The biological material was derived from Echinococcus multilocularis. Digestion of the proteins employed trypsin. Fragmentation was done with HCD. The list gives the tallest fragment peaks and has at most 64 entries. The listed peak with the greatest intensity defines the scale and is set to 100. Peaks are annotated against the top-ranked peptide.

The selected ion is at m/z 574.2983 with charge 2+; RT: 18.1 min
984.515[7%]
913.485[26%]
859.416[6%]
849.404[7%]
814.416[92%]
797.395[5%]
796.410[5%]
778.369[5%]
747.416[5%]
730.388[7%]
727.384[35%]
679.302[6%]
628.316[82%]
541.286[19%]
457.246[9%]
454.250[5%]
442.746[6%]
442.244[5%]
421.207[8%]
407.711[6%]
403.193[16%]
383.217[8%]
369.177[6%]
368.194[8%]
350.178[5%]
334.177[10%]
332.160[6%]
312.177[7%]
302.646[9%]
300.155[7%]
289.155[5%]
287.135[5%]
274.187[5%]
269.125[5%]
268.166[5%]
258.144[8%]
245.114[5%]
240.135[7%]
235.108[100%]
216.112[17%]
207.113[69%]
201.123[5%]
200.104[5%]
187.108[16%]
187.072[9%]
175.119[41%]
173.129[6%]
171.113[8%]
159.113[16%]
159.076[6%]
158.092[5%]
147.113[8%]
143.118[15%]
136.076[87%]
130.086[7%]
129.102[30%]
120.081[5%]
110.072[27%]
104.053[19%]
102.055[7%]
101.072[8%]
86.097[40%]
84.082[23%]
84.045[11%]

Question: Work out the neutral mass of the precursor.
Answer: (m/z − 1.00728) × 2 = 1146.582 Da.

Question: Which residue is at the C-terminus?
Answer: Arginine (R).

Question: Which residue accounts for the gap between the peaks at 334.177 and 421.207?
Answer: The two peaks differ by 87.030; this matches serine (S), residue mass 87.032.

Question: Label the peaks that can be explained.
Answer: 110.072 immonium H | 136.076 immonium Y | 143.118 internal AV-CO | 158.092 y1-NH3 | 159.076 internal SA | 159.113 internal VS-CO | 171.113 internal AV | 175.119 y1 | 187.108 internal VS | 207.113 a2 | 235.108 b2 | 240.135 internal AVS-H2O | 258.144 internal AVS | 312.177 y2 | 334.177 b3 | 383.217 y3 | 403.193 b4-H2O | 407.711 y8²⁺ | 421.207 b4 | 454.250 y4 | 457.246 y9²⁺ | 541.286 y5 | 628.316 y6 | 727.384 y7 | 796.410 y8-H2O | 797.395 y8-NH3 | 814.416 y8 | 913.485 y9 | 984.515 y10

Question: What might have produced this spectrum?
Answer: YAVSVSSAAHR
Estimated confidence: 99%

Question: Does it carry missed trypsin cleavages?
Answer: None were missed.

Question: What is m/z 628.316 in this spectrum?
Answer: The identity of the m/z 628.316 peak is y6: the last 6 residues (SSAAHR), charge 1+.

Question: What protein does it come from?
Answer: Xaa-Pro dipeptidase (EmuJ_000921400, A0A068YAL2), residues 200 to 210.